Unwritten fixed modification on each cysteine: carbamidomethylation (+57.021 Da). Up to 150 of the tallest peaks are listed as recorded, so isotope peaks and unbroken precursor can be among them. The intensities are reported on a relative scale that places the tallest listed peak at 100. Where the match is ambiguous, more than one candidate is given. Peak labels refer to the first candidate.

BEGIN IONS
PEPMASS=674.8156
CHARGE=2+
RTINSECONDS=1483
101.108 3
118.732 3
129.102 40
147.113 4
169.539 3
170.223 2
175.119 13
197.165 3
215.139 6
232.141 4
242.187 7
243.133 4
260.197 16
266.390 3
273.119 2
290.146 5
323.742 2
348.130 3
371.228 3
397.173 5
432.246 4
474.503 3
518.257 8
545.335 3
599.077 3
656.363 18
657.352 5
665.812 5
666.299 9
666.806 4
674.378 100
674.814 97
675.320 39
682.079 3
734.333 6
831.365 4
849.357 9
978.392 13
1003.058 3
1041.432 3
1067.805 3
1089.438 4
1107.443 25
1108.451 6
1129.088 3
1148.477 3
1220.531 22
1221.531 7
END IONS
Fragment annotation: {"101.108": "a1", "175.119": "y1", "215.139": "LE-CO internal", "242.187": "b2", "243.133": "LE internal", "273.119": "y2-NH3", "290.146": "y2", "371.228": "b3", "518.257": "y4", "665.812": "parent-H2O 2+", "666.299": "parent-NH3 2+", "666.806": "parent-NH3 2+ isotope", "674.814": "parent 2+", "675.320": "parent 2+ isotope", "734.333": "y6", "831.365": "b7", "849.357": "y7", "978.392": "y8", "1089.438": "y9-H2O", "1107.443": "y9", "1108.451": "y9 isotope", "1220.531": "y10", "1221.531": "y10 isotope"}
Best match: KLEEDTDVEDR
Match confidence: 0.99
Monoisotopic mass: 1347.6154 Da
Precursor mass error: +0.9 ppm
Matched intensity: 55%
Bond coverage: 8 of 10
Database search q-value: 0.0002
Protein's organism: Marchantia polymorpha
Order not shown by the fragments: T6-D7, V8-E9

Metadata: The biological source of the sample is Marchantia polymorpha. The sample: run type: fraction series; material: thallus with rhizoids; pooled conditions: Tak-1, Tak-2, Mpfer-1, Mpmri-1; extract: strong cation exchange fractionation; fraction: SCX fraction 5. Enzymatic digestion was performed using trypsin. The peptide ions were fragmented by HCD; the mass spectrometer was Q Exactive Plus.